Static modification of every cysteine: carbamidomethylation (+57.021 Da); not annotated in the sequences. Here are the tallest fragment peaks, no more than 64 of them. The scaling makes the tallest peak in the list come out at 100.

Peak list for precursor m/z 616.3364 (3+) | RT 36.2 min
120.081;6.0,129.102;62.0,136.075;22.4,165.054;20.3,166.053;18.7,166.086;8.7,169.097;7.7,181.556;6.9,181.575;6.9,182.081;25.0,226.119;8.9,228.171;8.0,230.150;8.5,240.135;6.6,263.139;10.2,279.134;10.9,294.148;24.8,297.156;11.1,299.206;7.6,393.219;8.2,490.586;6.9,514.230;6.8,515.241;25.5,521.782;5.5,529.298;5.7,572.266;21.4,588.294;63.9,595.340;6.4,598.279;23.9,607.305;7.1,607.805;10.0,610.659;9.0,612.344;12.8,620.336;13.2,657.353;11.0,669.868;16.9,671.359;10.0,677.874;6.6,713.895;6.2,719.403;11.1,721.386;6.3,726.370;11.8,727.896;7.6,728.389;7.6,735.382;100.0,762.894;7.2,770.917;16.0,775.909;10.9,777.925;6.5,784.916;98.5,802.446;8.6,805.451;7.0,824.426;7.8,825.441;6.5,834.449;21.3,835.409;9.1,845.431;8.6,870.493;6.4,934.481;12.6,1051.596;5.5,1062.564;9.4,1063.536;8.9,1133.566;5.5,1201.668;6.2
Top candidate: KGITEQQKEGLEIVKM[Oxidation]
Confidence: probable, 90%
Close rivals: none in contention
Modifications: oxidation on M16
Formula: C79H139N21O27S
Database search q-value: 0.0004
Source protein: X-ray repair cross-complementing protein 5 (XRCC5, P13010)
Location: 195-210
Precursor neutral mass: 1845.987 Da
Specificity: one end was not made by the enzyme
Residues the ladder does not order: K1-I3, T4-E5, Q7-K8, G10-E12
Peak identities:
166.053: y1
169.097: b2-NH3
230.150: y2-CH4SO
294.148: y2
299.206: b3
393.219: y3
521.782: b9^2
529.298: b5
610.659: prec-NH3^3
657.353: b6
671.359: b12^2
727.896: b13^2
805.451: y7
870.493: y8-CH4SO
934.481: y8

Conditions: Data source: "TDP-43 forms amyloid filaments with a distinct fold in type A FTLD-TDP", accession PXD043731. Species sampled: Homo sapiens. Protease for the digest: chymotrypsin. Acquisition details: instrument Orbitrap Eclipse, fragmentation HCD.